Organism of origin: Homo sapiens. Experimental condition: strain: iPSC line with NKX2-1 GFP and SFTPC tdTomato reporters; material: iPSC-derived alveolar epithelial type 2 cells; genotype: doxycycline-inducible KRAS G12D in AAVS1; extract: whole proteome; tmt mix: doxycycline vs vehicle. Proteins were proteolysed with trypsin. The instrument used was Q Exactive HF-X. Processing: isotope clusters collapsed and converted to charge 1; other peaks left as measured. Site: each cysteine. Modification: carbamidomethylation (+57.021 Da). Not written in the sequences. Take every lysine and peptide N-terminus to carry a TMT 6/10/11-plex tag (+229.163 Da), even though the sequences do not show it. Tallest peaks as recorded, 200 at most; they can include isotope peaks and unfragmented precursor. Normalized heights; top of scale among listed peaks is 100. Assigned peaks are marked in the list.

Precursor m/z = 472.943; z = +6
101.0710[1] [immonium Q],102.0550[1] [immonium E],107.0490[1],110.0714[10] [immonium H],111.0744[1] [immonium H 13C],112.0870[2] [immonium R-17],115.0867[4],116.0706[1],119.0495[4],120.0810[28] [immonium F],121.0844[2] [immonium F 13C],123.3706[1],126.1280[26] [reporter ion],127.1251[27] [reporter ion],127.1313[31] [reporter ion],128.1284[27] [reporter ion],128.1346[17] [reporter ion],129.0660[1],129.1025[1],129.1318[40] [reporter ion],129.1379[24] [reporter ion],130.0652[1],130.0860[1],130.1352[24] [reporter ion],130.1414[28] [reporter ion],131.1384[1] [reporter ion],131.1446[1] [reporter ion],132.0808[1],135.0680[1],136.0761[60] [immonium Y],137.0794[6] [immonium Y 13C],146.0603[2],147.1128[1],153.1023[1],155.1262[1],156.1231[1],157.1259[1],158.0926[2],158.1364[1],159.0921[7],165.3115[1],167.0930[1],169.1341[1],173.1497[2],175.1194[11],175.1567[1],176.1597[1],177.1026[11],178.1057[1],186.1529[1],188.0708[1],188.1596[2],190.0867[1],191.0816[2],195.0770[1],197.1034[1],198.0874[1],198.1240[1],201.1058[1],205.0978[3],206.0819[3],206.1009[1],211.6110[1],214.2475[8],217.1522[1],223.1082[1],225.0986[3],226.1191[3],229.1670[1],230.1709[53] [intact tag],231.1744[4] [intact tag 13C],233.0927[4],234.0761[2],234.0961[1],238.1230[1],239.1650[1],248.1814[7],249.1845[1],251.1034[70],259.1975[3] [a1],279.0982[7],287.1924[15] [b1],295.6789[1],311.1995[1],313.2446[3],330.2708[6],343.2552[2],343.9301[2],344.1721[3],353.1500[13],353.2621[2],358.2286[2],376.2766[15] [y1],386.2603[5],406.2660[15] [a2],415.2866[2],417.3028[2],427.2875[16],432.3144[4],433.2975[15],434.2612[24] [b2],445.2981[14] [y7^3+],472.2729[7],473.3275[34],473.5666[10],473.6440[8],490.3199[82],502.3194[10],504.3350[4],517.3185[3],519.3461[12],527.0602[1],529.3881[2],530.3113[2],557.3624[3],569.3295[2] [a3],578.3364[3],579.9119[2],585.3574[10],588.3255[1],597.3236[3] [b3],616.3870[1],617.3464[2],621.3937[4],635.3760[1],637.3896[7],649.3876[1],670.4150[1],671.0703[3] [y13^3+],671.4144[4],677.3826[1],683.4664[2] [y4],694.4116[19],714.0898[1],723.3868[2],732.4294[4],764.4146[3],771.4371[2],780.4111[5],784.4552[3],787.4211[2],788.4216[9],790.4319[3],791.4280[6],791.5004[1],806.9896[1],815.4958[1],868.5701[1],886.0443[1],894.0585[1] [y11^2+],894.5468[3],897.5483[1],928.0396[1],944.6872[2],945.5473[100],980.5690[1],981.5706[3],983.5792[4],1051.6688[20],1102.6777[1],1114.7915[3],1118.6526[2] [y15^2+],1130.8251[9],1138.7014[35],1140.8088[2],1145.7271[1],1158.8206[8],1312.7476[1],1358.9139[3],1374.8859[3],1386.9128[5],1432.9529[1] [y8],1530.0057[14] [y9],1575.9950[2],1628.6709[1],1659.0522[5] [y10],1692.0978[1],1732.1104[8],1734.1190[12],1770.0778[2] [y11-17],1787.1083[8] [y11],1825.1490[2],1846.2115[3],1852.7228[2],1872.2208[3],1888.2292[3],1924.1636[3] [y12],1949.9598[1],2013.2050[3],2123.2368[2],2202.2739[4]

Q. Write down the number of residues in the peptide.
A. The peptide has 18 residues.

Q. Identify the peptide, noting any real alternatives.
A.
1. GFYPQSHQEPVKHRPLPK, probability 0.99

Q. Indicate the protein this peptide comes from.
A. Ataxin-1-like (ATXN1L, P0C7T5), residues 394 to 411.